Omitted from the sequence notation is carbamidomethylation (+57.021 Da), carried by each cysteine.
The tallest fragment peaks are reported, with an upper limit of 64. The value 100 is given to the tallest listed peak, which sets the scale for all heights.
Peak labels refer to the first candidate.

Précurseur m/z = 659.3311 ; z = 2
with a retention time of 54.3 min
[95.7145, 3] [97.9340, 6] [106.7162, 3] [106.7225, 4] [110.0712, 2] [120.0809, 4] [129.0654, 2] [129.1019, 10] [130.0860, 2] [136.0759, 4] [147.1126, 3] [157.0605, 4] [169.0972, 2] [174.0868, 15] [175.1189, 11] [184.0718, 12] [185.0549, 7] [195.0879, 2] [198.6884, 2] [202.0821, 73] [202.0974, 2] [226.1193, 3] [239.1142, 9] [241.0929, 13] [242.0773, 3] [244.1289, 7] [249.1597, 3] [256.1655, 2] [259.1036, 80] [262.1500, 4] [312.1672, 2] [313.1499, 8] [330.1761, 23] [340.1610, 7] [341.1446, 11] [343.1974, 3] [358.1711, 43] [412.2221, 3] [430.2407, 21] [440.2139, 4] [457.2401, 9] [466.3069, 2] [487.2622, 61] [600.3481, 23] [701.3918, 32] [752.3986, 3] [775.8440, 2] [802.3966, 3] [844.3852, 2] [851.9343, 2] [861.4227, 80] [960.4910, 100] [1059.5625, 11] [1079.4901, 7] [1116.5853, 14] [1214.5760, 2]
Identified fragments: y1 +R = 175.1189, y2 +S = 262.1500, y4 +PA = 430.2407, y5 +G = 487.2622, y6 +I = 600.3481, y7 +T = 701.3918, y8 +C = 861.4227, y9 +V = 960.4910, y10 +V = 1059.5625, y11 +G = 1116.5853, b2 +NS = 202.0821, b3 +G = 259.1036, b4 +V = 358.1711, b5 +V = 457.2401, b2-H2O = 184.0718, b2-NH3 = 185.0549, b3-H2O = 241.0929, b3-NH3 = 242.0773, b4-H2O = 340.1610, b4-NH3 = 341.1446, b5-NH3 = 440.2139, a2 = 174.0868, a4 = 330.1761, int. PA = 169.0972, int. GPA = 226.1193, int. SGV = 244.1289, int. GVV = 256.1655, int. GPAS = 313.1499, int. SGVV = 343.1974
Sequence: NSGVVCTIGPASR [0.99]
Mods: only the fixed ones
Chemical formula: C53H92N18O19S
Theoretical neutral mass: 1316.6507 Da
Intensity explained: 88%
Backbone bonds with an ion: 10 of 12
Protein match: Pyruvate kinase (NEMVEDRAFT_v1g157664, A7RER9)
Precursor neutral mass: 1316.648 Da

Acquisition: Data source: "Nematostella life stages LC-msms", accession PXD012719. Taxon: Nematostella vectensis. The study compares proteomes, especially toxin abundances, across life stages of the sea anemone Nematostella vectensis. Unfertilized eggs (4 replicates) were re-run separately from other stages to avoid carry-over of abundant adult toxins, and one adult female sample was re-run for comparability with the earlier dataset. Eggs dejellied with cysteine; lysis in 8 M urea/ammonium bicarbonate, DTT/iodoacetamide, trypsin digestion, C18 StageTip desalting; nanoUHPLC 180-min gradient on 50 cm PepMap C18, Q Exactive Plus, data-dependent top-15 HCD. Proteins were subjected to digestion with trypsin. Fragmentation by HCD.